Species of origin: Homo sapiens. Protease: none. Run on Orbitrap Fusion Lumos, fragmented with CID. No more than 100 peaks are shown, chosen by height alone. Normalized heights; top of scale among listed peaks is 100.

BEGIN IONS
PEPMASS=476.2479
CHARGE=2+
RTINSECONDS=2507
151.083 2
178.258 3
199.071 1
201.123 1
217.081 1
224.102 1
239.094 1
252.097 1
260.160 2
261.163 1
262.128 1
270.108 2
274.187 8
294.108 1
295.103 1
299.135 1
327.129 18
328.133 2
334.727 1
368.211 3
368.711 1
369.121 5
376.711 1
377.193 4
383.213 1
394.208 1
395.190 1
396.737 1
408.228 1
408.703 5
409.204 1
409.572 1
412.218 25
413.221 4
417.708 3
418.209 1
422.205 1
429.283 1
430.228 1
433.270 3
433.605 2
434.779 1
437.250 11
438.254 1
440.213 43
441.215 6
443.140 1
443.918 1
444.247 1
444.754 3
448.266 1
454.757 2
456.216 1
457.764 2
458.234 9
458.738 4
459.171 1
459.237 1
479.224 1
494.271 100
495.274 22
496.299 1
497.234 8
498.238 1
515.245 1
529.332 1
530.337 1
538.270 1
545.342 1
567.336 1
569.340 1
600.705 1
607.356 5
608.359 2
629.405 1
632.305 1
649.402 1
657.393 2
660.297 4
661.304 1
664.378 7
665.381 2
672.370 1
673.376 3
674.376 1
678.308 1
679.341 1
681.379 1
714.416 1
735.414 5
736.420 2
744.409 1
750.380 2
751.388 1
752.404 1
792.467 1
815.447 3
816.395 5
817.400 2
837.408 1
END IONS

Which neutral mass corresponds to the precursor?
The m/z less the proton mass (1.00728), all multiplied by 2, is 950.481 Da.

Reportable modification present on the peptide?
No, none to report.

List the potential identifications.
ESAGLGYRV [high]

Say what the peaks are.
199.071 (b2-H2O); 217.081 (b2); 270.108 (b3-H2O); 274.187 (y2); 327.129 (b4-H2O); 328.133 (b4-H2O iso1); 368.211 (y7(2+)); 368.711 (y7(2+) iso1); 377.193 (internal GYR); 408.703 (b8-H2O(2+)); 409.204 (b8-H2O(2+) iso1); 417.708 (b8(2+)); 418.209 (b8(2+) iso1); 437.250 (y3); 438.254 (y3 iso1); 440.213 (b5-H2O); 441.215 (b5-H2O iso1); 494.271 (y4); 495.274 (y4 iso1); 497.234 (b6-H2O); 498.238 (b6-H2O iso1); 515.245 (b6); 607.356 (y5); 608.359 (y5 iso1); 660.297 (b7-H2O); 661.304 (b7-H2O iso1); 664.378 (y6); 665.381 (y6 iso1); 678.308 (b7); 735.414 (y7); 736.420 (y7 iso1); 816.395 (b8-H2O); 817.400 (b8-H2O iso1)